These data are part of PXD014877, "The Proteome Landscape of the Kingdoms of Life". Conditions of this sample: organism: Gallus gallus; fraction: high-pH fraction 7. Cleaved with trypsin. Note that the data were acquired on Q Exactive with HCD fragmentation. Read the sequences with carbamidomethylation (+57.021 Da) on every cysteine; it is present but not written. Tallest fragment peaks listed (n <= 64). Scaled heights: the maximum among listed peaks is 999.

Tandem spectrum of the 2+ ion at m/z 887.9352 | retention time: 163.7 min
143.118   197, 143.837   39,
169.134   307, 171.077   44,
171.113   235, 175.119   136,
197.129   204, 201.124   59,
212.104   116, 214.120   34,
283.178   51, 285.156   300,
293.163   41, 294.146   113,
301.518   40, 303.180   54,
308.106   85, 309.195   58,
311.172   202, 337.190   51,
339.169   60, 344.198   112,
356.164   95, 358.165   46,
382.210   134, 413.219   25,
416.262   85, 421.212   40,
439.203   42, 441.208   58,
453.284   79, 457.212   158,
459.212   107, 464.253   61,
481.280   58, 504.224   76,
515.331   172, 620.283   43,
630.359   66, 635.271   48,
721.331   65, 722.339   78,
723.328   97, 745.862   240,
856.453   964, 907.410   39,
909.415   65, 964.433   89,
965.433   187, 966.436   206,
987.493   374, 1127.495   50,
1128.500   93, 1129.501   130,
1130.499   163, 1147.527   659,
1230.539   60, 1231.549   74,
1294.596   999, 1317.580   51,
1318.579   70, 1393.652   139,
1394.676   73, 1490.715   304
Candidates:
#1 AVNPVFCMPEDVLQR: 0.99
Mods: only the fixed ones; Formula: C77H123N21O23S2; Calculated monoisotopic mass: 1773.8542 Da; Matched intensity: 72%; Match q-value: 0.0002; Source protein: Geranylgeranyl transferase type-2 subunit beta (RABGGTB, F1P4E5); Measured neutral mass: 1773.856 Da; Order not shown by the fragments: A1-V2, P9-E10
Peak assignments: y_1 = 175.119, y_2 = 303.180, y_3 = 416.262, y_4 = 515.331, y_5 = 630.359, y_7 = 856.453, y_8 = 987.493, y_9 = 1147.527, y_10 = 1294.596, y_11 = 1393.652, y_12 = 1490.715, y_12++ = 745.862, b_2 = 171.113, b_3 = 285.156, b_4 = 382.210, b_5 = 481.280, y_9-NH3 = 1130.499, b_5-NH3 = 464.253, b_10-H2O = 1127.495, a_2 = 143.118, a_5 = 453.284, int(PV-CO) = 169.134, int(PV) = 197.129, int(NP) = 212.104, int(VN) = 214.120, int(FC) = 308.106, int(VNP) = 311.172, int(PVF) = 344.198, int(PVFCM) = 635.271